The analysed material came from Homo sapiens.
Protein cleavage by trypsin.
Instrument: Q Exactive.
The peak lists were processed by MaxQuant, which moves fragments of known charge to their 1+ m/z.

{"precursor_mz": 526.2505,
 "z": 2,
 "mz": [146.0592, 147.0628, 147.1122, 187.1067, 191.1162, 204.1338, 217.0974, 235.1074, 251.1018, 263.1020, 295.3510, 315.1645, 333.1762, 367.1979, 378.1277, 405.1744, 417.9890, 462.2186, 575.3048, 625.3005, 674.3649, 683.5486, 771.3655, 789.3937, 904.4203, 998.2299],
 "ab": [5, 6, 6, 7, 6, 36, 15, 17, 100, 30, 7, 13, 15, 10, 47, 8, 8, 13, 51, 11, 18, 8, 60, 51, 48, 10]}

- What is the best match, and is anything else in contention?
  FDDVLEEGK
ID confidence: 0.99
Alternative assignments: none

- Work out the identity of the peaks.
  147.1122  y1
187.1067  y2-NH3
204.1338  y2
235.1074  a2
263.1020  b2
315.1645  y3-H2O
333.1762  y3
378.1277  b3
462.2186  y4
575.3048  y5
674.3649  y6
789.3937  y7
904.4203  y8

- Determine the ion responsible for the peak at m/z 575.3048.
  Assignment for m/z 575.3048: y5, i.e. the last 5 residues (LEEGK), charge 1+.

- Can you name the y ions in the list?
  y1, y2, y3, y4, y5, y6, y7 and y8.

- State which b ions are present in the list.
  b2 and b3.